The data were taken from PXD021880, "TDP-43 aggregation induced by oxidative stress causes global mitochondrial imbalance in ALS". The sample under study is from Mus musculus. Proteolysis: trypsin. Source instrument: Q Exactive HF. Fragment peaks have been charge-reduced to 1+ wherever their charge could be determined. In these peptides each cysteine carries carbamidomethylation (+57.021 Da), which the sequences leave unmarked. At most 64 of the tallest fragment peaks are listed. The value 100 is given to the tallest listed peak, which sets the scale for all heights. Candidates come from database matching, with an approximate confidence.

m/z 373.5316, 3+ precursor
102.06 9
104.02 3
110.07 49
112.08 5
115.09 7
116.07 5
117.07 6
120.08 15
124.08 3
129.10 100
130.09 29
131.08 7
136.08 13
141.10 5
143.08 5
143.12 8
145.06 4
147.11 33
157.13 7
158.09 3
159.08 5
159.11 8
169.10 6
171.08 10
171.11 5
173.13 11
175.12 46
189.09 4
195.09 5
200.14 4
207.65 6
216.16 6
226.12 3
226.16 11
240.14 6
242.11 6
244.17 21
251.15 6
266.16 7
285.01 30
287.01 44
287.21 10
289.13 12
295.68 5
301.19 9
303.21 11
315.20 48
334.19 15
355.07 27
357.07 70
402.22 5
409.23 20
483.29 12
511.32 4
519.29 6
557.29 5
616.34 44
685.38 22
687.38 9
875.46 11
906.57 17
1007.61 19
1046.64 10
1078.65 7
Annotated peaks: 147.11: y1 +K | 303.21: y2 +R | 519.29: y4 +TD | 616.34: y5 +P | 687.38: y6 +A | 875.46: y8 +TS | 145.06: b2 +GS | 129.10: y1-H2O | 130.09: y1-NH3 | 226.12: b3-H2O | 117.07: a2
Proposed peptide: GSVTSAPTDRK
How sure: 0.99
Molecular formula: C45H79N15O18
Calculated monoisotopic mass: 1117.5728 Da
Error: +0.2 ppm
Bonds covered: 7 of 10
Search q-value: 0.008
Protein match: RNA exonuclease 4 (Rexo4, Q6PAQ4)
Neutral mass: 1117.573 Da